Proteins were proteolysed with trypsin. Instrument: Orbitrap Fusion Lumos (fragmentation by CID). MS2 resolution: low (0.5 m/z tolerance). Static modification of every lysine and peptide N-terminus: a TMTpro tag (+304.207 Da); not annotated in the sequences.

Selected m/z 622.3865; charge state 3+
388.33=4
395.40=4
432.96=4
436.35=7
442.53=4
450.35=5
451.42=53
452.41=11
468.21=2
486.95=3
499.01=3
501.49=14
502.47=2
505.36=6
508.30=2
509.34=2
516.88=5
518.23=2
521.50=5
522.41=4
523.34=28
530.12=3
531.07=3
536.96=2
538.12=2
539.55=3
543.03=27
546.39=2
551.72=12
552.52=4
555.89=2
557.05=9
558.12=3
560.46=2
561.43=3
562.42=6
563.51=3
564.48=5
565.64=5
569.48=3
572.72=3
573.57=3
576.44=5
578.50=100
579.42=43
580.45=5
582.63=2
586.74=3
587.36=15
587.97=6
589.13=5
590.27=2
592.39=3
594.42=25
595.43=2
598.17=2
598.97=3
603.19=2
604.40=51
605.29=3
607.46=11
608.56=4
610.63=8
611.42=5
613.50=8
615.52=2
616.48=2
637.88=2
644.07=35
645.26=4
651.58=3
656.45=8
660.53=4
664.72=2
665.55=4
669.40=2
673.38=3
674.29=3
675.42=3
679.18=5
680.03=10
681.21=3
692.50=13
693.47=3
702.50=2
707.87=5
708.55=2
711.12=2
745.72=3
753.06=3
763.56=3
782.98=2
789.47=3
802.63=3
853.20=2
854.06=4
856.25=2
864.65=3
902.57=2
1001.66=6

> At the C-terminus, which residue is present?
Lysine [K].

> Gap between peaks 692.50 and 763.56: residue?
The spacing comes out at 71.06. That corresponds to alanine (A), residue mass 71.04.

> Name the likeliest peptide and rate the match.
#1 IWNALVTALQK (0.99)

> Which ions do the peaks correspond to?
[(451.42, "y1"), (452.41, "y1 M+1"), (501.49, "b6++"), (543.03, "b7-H2O++"), (551.72, "b7++"), (576.44, "a2"), (578.50, "b8-H2O++"), (579.42, "y2"), (580.45, "y2 M+1"), (587.36, "b8++"), (604.40, "b2"), (605.29, "b2 M+1"), (644.07, "b9++"), (692.50, "y3"), (693.47, "y3 M+1"), (763.56, "y4"), (789.47, "b4"), (864.65, "y5"), (902.57, "b5"), (1001.66, "b6")]

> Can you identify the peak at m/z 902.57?
At m/z 902.57: b5, corresponding to the first 5 residues (IWNAL), charge 1+.

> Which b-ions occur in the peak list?
b2, b4, b5, b6, b7, b8 and b9.

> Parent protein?
HEAT repeat-containing protein 6 (HEATR6, Q6AI08), residues 1042 to 1052.

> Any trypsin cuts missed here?
No.